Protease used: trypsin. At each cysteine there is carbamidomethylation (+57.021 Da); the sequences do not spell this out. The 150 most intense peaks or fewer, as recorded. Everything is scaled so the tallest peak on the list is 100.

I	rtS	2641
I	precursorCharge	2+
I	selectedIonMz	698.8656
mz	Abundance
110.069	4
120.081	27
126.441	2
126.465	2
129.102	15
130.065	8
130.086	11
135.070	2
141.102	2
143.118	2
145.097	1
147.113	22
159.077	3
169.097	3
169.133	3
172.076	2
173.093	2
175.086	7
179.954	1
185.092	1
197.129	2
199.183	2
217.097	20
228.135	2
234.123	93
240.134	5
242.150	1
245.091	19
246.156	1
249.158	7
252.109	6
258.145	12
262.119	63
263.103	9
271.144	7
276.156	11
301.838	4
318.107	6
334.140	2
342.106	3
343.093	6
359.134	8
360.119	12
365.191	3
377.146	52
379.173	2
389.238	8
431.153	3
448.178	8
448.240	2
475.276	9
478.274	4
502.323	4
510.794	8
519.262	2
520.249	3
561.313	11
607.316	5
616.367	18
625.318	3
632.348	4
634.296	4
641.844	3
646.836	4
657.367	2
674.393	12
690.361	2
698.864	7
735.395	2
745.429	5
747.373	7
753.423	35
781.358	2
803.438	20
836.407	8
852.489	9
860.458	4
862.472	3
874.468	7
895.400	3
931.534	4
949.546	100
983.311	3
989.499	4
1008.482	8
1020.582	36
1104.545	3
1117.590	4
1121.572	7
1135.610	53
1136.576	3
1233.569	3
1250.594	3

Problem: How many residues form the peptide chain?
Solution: The peptide is 12 residues long.

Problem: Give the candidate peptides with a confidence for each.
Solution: NFDAPVHNLLEK (confidence 99%)

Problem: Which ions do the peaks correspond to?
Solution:
147.113  y1+
276.156  y2+
389.238  y3+
502.323  y4+
616.367  y5+
753.423  y6+
852.489  y7+
949.546  y8+
475.276  y8++
1020.582  y9+
510.794  y9++
1135.610  y10+
641.844  y11++
262.119  b2+
377.146  b3+
448.178  b4+
781.358  b7+
895.400  b8+
1008.482  b9+
1121.572  b10+
1250.594  b11+
129.102  y1-H2O+
130.086  y1-NH3+
258.145  y2-H2O+
931.534  y8-H2O+
1117.590  y10-H2O+
245.091  b2-NH3+
359.134  b3-H2O+
360.119  b3-NH3+
431.153  b4-NH3+
1104.545  b10-NH3+
1233.569  b11-NH3+
234.123  a2+
690.361  parent-NH3++
698.864  parent++
141.102  internal-AP-CO
169.097  internal-AP
169.133  internal-PV-CO
197.129  internal-PV
228.135  internal-NL
252.109  internal-HN
263.103  internal-FD
334.140  internal-FDA
365.191  internal-HNL
478.274  internal-HNLL
561.313  internal-PVHNL
674.393  internal-PVHNLL
110.069  immonium H
120.081  immonium F

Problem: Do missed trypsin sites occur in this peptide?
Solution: The peptide contains none.